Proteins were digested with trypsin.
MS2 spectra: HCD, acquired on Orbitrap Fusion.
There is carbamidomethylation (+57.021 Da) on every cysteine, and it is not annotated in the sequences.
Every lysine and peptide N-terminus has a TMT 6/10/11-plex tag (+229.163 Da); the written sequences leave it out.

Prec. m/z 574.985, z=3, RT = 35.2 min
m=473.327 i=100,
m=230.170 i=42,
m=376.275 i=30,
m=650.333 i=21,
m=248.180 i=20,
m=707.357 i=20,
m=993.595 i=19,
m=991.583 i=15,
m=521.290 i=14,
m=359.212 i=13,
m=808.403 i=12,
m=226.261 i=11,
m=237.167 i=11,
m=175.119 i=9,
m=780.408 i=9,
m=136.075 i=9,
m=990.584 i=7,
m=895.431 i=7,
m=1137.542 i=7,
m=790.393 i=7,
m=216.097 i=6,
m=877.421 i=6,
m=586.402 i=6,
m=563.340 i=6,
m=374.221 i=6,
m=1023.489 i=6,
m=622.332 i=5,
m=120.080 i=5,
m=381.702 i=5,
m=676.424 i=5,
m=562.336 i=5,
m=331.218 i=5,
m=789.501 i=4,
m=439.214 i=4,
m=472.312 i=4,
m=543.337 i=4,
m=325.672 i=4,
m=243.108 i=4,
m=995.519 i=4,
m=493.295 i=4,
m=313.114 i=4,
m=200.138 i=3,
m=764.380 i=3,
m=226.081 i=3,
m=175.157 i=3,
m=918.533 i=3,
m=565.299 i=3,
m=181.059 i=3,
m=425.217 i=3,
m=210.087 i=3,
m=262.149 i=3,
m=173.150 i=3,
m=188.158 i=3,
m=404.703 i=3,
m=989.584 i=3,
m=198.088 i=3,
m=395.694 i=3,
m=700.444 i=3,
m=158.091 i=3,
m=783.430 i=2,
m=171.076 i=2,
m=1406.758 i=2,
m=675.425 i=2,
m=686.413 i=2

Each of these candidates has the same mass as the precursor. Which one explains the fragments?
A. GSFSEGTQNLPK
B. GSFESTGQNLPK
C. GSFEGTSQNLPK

It is C, GSFEGTSQNLPK. For the b and y ions, the match counts are 10 for A, 11 for B and 13 for C.

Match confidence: 99%
Assignments:
- 120.08: imm(F)
- 198.09: internal SQ-18
- 216.10: internal SQ
- 230.17: whole tag
- 237.17: y2^2+
- 243.11: internal QN
- 374.22: b2
- 376.28: y1
- 473.33: y2
- 493.30: a3
- 521.29: b3
- 586.40: y3
- 650.33: b4
- 700.44: y4
- 707.36: b5
- 780.41: a6
- 790.39: b6-18
- 808.40: b6
- 877.42: b7-18
- 895.43: b7
- 1023.49: b8
- 1137.54: b9